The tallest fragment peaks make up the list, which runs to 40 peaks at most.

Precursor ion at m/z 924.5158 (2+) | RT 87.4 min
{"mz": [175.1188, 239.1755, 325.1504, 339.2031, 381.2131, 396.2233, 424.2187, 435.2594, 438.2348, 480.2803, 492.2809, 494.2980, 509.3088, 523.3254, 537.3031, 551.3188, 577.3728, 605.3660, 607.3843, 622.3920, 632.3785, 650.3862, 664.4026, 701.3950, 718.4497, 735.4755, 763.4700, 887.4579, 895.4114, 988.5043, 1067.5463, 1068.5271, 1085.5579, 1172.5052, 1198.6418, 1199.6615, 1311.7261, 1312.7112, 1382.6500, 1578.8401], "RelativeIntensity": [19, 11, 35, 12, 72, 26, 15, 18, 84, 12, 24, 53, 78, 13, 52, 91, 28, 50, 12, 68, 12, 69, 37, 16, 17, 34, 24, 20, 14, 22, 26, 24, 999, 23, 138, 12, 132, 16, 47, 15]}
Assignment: IGVD[-18.0106]GILIPTGEVLANER
Conf.: 85%
Mods: dehydration on D4
Molecular formula: C82H138N22O26
Bond coverage: 9 of 17
Assignments: y1 at 175.1188, D[-18.0106]GIL internal at 381.2131, a5 at 396.2233, b5 at 424.2187, a6 at 509.3088, b6 at 537.3031, a7 at 622.3920, b7-18 at 632.3785, b7 at 650.3862, y6 at 701.3950, a8 at 735.4755, b8 at 763.4700, y8 at 887.4579, y9 at 988.5043, y10-18 at 1067.5463, y10-17 at 1068.5271, y10 at 1085.5579, y11 at 1198.6418, y12 at 1311.7261, y15 at 1578.8401

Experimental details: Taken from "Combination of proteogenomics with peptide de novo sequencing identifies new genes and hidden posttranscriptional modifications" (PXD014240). The sample under study is from Sordaria macrospora. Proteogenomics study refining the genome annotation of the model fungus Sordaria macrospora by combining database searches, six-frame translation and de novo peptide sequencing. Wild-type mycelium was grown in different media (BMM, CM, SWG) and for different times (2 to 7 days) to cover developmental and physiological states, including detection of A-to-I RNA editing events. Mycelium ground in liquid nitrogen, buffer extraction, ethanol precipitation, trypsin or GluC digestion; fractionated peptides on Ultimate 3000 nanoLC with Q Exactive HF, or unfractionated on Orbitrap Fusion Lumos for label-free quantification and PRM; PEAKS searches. Sample conditions: strain: R19027 (wild type); genotype: wild type; genome: PRJNA391581; material: mycelium; time: 7 days; medium: BMM liquid medium; method: trypsin digestion, pH 8. Peptides were produced with trypsin as the protease.